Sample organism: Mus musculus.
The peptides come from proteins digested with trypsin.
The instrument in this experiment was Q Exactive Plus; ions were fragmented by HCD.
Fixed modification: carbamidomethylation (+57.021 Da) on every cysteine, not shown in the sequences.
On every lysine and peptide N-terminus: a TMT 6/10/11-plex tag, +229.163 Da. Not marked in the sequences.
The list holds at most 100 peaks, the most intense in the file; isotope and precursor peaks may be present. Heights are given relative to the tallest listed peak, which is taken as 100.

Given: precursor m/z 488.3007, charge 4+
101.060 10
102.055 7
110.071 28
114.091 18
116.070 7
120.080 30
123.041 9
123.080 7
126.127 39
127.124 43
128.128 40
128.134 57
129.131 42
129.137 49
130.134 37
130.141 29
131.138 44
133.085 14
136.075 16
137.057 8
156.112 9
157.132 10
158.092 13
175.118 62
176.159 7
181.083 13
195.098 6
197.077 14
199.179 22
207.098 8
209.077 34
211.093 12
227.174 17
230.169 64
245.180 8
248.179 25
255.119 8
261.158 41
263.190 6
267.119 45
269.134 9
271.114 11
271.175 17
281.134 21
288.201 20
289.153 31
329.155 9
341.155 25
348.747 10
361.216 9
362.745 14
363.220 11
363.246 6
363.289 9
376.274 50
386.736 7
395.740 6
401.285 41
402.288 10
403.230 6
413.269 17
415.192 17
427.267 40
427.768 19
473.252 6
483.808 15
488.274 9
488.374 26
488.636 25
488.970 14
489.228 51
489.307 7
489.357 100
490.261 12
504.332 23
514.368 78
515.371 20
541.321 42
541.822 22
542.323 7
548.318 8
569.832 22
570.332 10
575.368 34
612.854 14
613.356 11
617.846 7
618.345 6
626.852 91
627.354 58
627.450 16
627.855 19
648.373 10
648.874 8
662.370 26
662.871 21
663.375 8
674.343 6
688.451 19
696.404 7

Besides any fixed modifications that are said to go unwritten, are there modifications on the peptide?
Modifications to report: none.

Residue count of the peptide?
It has 13 residues.

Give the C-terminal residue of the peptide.
That is arginine (R).

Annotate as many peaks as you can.
102.06 (imm. E); 110.07 (imm. H); 126.13 (reporter ion); 127.12 (reporter ion); 128.13 (reporter ion); 128.13 (reporter ion); 129.13 (reporter ion); 129.14 (reporter ion); 130.13 (reporter ion); 130.14 (reporter ion); 131.14 (reporter ion); 158.09 (y1-NH3+); 175.12 (y1+); 230.17 (intact tag); 271.18 (y2-NH3+); 288.20 (y2+); 361.22 (b5+++); 362.75 (b2++); 363.25 (b2++ isotope); 401.29 (y3+); 402.29 (y3+ isotope); 427.27 (b3++); 427.77 (b3++ isotope); 483.81 (b4++); 514.37 (y4+); 515.37 (y4+ isotope); 541.32 (b5++); 541.82 (b5++ isotope); 542.32 (b5++ 2nd isotope); 569.83 (b6++); 570.33 (b6++ isotope); 617.85 (b7-H2O++); 618.35 (b7-H2O++ isotope); 626.85 (b7++); 627.35 (b7++ isotope); 627.45 (y5+); 627.86 (b7++ 2nd isotope); 662.37 (b8++); 662.87 (b8++ isotope); 663.38 (b8++ 2nd isotope)

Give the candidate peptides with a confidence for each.
KHEIDGNALLLLR - 99%

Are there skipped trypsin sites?
1, namely after K1.

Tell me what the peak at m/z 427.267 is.
m/z 427.267: b3++, the first 3 residues (KHE), charge 2+.

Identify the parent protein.
Sex comb on midleg-like protein 4 (Scml4, Q80VG1), residues 366 to 378.

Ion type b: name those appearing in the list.
b2, b3, b4, b5, b6, b7 and b8.